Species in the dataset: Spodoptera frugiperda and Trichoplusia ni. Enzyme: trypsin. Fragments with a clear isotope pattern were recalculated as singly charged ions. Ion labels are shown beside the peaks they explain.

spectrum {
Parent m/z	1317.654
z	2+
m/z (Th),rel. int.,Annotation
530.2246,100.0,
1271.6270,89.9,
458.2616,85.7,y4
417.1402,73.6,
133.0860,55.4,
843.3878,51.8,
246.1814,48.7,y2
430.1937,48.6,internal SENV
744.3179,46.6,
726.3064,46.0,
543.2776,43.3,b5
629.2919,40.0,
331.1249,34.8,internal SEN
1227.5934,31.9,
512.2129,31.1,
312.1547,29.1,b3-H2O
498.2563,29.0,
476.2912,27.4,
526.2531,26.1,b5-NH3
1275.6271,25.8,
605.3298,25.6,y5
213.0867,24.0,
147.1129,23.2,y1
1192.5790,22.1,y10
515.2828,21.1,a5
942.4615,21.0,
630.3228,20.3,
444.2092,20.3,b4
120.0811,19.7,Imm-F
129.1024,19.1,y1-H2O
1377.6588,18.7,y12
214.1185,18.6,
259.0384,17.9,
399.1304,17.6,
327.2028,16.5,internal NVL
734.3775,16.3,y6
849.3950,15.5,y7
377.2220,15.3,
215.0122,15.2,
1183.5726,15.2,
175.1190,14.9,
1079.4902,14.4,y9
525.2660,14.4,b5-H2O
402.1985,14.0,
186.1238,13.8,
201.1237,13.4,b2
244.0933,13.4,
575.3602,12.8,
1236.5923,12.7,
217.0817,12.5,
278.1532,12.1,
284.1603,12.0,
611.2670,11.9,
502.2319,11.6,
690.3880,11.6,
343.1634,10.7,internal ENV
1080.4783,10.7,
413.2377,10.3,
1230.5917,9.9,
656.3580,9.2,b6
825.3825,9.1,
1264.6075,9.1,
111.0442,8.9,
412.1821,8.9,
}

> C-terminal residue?
Lysine (K)

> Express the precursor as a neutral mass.
It comes to 2633.293 Da, via (m/z − 1.00728) × 2.

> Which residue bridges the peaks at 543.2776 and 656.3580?
Taking the difference yields 113.0804, in agreement with leucine or isoleucine (L/I), residue mass 113.0841.

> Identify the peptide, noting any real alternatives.
#1 ISENVLSTINWNALTEDEFPDVK	0.99

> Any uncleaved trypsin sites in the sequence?
None present.

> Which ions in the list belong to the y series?
y1, y2, y4, y5, y6, y7, y9, y10 and y12.

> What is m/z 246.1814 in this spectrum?
The signal at m/z 246.1814 corresponds to y2, namely the last 2 residues (VK), charge 1+.